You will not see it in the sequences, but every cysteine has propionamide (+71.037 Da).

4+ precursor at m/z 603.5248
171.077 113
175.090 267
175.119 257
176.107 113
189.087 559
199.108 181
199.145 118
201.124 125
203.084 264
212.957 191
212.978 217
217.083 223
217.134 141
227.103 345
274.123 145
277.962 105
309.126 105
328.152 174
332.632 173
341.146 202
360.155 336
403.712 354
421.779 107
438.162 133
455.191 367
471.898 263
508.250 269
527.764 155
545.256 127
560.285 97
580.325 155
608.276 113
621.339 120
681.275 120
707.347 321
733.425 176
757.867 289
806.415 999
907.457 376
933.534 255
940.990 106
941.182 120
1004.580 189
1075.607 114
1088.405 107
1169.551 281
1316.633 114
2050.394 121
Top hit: DTPENNPETPFDFTPENYKR
Posterior probability: 0.99
Mods: none; Intensity explained: 59%; Backbone bonds with an ion: 10 of 19; Organism: Bos taurus
Fragment annotation:
y1	175.119
a2	189.087
TP internal	199.108
b2	217.083
PE internal	227.103
TPE internal	328.152
PEN internal	341.146
PFD internal	360.155
y6^2+	403.712
PENN internal	455.191
y11^3+	471.898
y8^2+	527.764
y4	580.325
PFDFT internal	608.276
y11^2+	707.347
y12^2+	757.867
y6	806.415
y7	907.457
y9	1169.551
y10	1316.633

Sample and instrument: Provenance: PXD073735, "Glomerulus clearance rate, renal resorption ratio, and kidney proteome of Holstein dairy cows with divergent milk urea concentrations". The sample was taken from Bos taurus. Sample details: strain: German Holstein; material: kidney cortex and medulla; medium: total mixed ration, 15% crude protein. Digestion was done with trypsin. Run on Q Exactive HF.